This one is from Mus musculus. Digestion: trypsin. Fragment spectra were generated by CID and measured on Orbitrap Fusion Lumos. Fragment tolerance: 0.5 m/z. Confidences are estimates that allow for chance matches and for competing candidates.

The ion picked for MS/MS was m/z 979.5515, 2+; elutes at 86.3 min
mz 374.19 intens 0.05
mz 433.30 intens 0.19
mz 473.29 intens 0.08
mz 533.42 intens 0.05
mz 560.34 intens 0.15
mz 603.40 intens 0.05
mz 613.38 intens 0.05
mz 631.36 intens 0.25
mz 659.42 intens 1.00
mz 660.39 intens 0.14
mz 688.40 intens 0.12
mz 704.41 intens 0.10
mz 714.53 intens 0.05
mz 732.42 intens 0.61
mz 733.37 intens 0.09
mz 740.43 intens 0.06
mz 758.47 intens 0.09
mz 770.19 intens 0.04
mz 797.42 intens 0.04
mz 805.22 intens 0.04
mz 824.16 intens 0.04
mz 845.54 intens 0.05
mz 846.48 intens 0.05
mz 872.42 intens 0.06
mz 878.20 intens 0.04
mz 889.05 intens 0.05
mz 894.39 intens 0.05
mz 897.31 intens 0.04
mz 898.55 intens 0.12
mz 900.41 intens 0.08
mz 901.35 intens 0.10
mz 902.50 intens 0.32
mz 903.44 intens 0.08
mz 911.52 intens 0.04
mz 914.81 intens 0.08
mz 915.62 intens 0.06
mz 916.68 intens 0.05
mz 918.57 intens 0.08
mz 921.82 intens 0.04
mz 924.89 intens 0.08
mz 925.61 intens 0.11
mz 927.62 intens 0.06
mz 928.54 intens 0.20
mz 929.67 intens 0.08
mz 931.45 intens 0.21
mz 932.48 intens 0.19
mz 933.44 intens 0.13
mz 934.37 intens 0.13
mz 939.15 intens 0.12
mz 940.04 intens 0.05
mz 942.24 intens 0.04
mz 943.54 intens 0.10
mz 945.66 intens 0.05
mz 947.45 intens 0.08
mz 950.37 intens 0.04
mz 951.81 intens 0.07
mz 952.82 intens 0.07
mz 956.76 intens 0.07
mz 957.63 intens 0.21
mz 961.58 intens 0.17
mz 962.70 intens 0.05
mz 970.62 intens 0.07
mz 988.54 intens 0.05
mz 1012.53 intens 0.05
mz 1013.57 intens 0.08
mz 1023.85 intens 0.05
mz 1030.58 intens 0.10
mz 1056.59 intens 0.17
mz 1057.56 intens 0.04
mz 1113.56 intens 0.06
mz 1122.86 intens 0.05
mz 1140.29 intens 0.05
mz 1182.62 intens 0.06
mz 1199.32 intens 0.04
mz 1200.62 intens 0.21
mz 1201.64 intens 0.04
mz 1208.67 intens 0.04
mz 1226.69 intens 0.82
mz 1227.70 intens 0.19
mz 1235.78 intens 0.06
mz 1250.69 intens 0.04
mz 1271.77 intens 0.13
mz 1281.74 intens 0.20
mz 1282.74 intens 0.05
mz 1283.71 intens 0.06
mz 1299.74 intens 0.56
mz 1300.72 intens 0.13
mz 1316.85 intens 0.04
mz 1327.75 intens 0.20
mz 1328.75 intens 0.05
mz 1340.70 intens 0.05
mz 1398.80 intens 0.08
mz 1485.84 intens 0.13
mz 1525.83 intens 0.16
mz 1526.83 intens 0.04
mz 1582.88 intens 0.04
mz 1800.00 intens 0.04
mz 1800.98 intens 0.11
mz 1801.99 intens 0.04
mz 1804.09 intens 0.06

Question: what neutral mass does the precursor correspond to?
Using (m/z − 1.00728) × 2, the mass is 1957.088 Da.

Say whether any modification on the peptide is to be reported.
Yes. To be listed: a TMT 6/10/11-plex tag on the N-terminus and a TMT 6/10/11-plex tag on K16.

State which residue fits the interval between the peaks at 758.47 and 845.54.
Between the peaks lies a gap of 87.07, matching serine (S), for which the residue mass is 87.03.

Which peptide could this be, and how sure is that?
[TMT6plex]-GSVSATPVQGSVPEGK[TMT6plex] (confidence 0.99)

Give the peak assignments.
- y2, 433.30
- y4, 659.42
- y5, 758.47
- y6, 845.54
- y7, 902.50
- y8, 1030.58
- y10, 1226.69
- y11, 1327.75
- y12, 1398.80
- y13, 1485.84
- b2, 374.19
- b3, 473.29
- b4, 560.34
- b5, 631.36
- b6, 732.42
- b8, 928.54
- b9, 1056.59
- b10, 1113.56
- b11, 1200.62
- b12, 1299.74
- b14, 1525.83
- b15, 1582.88
- y5-H2O, 740.43
- y8-H2O, 1012.53
- y8-NH3, 1013.57
- y10-H2O, 1208.67
- b5-H2O, 613.38
- b6-H2O, 714.53
- b11-H2O, 1182.62
- b12-H2O, 1281.74
- a5, 603.40
- a6, 704.41
- a12, 1271.77
- precursor-H2O²⁺, 970.62
- y4 13C, 660.39
- b6 13C, 733.37
- y7 13C, 903.44
- b8 13C, 929.67
- b9 13C, 1057.56
- b11 13C, 1201.64
- y10 13C, 1227.70
- b12 13C, 1300.72
- y11 13C, 1328.75
- b14 13C, 1526.83

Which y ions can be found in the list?
y2, y4, y5, y6, y7, y8, y10, y11, y12 and y13.